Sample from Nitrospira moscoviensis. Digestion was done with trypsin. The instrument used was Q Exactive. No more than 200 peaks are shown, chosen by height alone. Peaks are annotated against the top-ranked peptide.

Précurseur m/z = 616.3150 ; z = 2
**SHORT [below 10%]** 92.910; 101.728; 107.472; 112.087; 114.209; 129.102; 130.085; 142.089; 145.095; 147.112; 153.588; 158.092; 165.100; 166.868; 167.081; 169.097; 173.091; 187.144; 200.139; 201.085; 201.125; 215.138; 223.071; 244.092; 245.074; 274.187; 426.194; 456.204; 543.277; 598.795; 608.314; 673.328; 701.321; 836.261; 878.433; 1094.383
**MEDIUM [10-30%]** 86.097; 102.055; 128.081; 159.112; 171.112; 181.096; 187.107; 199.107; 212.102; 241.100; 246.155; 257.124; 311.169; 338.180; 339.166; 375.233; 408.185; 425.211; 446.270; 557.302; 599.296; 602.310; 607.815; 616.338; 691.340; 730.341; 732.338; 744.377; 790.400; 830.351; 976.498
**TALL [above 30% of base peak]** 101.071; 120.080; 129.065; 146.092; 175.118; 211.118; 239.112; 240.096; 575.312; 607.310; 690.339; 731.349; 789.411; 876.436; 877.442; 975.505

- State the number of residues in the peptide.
  11 amino acid residues.

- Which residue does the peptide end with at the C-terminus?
  Arginine, written R.

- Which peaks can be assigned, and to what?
  y(1) +R 175.12
y(2) +V 274.19
y(3) +T 375.23
y(4) +A 446.27
y(5) +E 575.31
y(6) +D 690.34
y(7) +V 789.41
y(8) +S 876.44
y(9) +V 975.51
b(2) +QQ 257.12
y(1)-NH3 158.09
y(5)-H2O 557.30
y(10)-H2O²⁺ 543.28
b(2)-H2O 239.11
b(2)-NH3 240.10
b(3)-H2O 338.18
b(3)-NH3 339.17
b(4)-H2O 425.21
b(4)-NH3 426.19
a(1) 101.07
prec-H2O²⁺ 607.31
int AT-CO 145.10
int VS-CO 159.11
int VS-H2O 169.10
int AT 173.09
int VS 187.11
int EA 201.09
int TV 201.13
int DE 245.07
E immonium 102.06
R-NH3 immonium 112.09
b(2)-NH3 isotope 241.10
prec-H2O²⁺ isotope 607.82
prec-H2O²⁺ 2nd isotope 608.31
y(6) isotope 691.34
y(8) isotope 877.44

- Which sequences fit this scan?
  QQVSVDEATVR (secure, 99%)